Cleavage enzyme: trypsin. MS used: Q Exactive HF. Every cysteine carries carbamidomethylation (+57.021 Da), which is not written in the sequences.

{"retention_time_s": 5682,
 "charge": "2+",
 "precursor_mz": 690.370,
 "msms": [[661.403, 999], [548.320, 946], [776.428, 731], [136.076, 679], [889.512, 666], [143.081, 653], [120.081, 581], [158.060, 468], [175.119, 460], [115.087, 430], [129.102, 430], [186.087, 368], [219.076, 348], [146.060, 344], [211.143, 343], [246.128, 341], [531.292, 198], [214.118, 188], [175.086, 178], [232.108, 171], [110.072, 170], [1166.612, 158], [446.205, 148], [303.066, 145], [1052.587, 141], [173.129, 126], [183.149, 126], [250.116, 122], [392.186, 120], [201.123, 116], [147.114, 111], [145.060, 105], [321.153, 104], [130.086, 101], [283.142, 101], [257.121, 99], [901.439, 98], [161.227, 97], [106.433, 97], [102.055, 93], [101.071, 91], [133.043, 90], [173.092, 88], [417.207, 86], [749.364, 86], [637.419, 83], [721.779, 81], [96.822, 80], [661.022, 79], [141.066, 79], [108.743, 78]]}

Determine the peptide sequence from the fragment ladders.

The precursor at m/z 690.370 with charge 2+ has a neutral mass of 1378.725 Da.

With water plus a proton (19.018) as the starting point, the y ladder from the C-terminus reads:
y1 175.119: +156.101 = R
y ion 548.320: +373.201 = a stretch of undetermined residues
y ion 661.403: +113.083 = L/I
y ion 776.428: +115.025 = D
y ion 889.512: +113.084 = L/I
y ion 1052.587: +163.075 = Y
y ion 1166.612: +114.025 = N
The last y ion falls 213.12 short of MH+, which corresponds to a gap that fits G + R, or N + V (order open)

From the N-terminus, the b series, with one proton (1.007) as its origin:
b2 143.081: +142.074 = a mass that would fit A + A
b3 214.118: +71.037 = A

So far the sequence reads <gap 142.074>ANYLDL<gap 373.201>R, with masses in place of the unread parts. Each L may be isoleucine.

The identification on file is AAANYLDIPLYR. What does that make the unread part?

142.074: AA, 142.074 by calculation
373.201: PLY, 373.200 by calculation
The whole peptide comes to 1378.725 Da, against 1378.725 measured.

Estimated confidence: very strong
Peak annotations: 115.09 (a2), 136.08 (Y immonium), 143.08 (b2), 175.12 (y1), 183.15 (internal-IP-28), 186.09 (internal-AN), 211.14 (internal-IP), 214.12 (b3), 257.12 (internal-AAN), 321.15 (y2-17), 531.29 (y4-17), 548.32 (y4), 661.40 (y5), 776.43 (y6), 889.51 (y7), 1052.59 (y8), 1166.61 (y9)